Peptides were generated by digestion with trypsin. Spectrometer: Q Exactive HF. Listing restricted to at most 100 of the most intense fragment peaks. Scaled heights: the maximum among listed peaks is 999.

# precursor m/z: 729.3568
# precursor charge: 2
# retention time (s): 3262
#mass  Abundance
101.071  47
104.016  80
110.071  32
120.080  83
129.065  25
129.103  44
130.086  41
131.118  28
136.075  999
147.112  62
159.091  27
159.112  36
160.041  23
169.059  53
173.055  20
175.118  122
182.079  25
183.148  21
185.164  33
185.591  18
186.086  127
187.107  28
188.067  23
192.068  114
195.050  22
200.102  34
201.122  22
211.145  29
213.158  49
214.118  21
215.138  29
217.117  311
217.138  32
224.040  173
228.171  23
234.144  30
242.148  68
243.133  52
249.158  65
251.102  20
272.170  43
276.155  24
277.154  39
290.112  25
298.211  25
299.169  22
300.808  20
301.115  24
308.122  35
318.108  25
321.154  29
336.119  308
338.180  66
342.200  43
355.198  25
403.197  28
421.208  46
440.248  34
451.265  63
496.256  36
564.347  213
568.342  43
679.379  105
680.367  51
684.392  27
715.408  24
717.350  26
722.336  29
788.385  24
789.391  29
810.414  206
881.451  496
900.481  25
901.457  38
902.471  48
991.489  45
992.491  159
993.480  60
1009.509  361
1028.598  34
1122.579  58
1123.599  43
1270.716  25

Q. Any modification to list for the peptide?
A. No modification to report.

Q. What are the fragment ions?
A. y1 +R (175.118), y2 +Y (338.180), y3 +L (451.265), y4 +L (564.347), y5 +D (679.379), y6 +M (810.414), y7 +A (881.451), y8 +Q (1009.509), b2 +GD (173.055), b3 +Y (336.119), y2-NH3 (321.154), y8-NH3 (992.491), y8-H2O++ (496.256), b3-H2O (318.108), a3 (308.122), internal QA (200.102), internal LQ (242.148), internal YL-CO (249.158), internal YL (277.154), internal DLL (342.200), imm Q (101.071), imm Y (136.075)

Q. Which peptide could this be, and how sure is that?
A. GDYLQAMDLLYR
Chance of being right: 99%
Alternative assignments: none close

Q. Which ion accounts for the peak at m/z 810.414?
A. The ion y6 gives the peak at m/z 810.414; it corresponds to the last 6 residues (MDLLYR), charge 1+.